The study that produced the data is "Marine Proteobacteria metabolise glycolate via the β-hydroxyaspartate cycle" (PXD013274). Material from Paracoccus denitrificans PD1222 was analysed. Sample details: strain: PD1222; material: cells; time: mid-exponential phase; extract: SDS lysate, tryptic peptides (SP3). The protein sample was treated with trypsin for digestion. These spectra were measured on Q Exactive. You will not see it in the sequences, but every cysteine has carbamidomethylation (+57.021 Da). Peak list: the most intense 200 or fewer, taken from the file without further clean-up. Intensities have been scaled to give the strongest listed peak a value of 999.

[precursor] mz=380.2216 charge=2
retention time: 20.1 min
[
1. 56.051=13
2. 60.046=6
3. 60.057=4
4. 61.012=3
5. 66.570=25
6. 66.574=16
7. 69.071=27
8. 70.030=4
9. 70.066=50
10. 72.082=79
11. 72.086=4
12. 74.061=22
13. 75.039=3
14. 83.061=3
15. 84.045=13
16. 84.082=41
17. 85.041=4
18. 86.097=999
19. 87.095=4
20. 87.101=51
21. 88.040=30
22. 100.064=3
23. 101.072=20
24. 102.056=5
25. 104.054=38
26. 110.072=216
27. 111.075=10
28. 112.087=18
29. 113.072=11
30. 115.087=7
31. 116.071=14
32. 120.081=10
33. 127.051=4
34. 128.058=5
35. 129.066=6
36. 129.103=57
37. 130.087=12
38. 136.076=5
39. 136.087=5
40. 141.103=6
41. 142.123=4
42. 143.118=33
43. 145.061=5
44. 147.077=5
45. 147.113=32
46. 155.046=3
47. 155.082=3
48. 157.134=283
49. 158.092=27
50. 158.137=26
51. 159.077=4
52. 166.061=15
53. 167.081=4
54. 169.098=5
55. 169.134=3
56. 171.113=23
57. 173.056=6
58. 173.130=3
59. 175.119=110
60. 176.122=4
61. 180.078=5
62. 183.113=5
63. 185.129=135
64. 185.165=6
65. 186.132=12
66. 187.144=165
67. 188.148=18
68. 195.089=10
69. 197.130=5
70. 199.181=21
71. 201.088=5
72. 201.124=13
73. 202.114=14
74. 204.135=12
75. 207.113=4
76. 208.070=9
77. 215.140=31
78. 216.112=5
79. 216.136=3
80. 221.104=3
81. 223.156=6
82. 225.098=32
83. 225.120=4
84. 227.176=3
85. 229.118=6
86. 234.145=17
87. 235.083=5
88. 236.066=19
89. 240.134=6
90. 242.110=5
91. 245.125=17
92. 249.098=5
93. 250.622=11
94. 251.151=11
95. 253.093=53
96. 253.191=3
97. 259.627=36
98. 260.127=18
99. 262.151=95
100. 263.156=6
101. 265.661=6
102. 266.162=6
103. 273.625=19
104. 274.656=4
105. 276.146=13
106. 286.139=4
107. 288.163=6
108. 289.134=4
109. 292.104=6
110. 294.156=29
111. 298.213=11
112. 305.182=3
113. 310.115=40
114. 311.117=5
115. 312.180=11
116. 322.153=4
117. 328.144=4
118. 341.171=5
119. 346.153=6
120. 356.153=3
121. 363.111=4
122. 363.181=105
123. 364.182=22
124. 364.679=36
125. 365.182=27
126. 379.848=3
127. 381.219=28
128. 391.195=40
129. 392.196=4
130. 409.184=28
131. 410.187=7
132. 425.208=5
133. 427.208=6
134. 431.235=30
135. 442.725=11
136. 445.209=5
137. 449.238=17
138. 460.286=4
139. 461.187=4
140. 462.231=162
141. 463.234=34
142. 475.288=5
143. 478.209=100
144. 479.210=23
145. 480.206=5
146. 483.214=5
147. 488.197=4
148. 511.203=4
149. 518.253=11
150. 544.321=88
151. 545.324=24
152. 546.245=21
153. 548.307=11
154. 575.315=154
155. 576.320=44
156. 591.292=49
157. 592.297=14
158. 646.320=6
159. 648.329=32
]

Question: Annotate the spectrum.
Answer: 175.119: y1, 262.151: y2, 391.195: y3, 462.231: y4, 575.315: y5, 288.163: y5(2+), 185.129: b2, 298.213: b3, 158.092: y1-NH3, 245.125: y2-NH3, 445.209: y4-NH3, 157.134: a2, 199.181: internal-LI-CO, 201.088: internal-AE, 227.176: internal-LI, 60.046: Imm-S, 84.045: Imm-E-H2O, 86.097: Imm-L/I, 102.056: Imm-E, 112.087: Imm-R-NH3, 87.101: Imm-L/I 13C, 158.137: a2 13C, 176.122: y1 13C, 186.132: b2 13C, 263.156: y2 13C, 392.196: y3 13C, 463.234: y4 13C, 576.320: y5 13C

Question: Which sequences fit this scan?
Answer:
#1 ALIAESR (confident)
Another precursor seems to contribute: DHGVHIDGMR (3+, m/z 379.51): 253.093: b2, 310.115: b3, 363.181: y3, 409.184: b4, 478.209: y4, 546.245: b5, 591.292: y5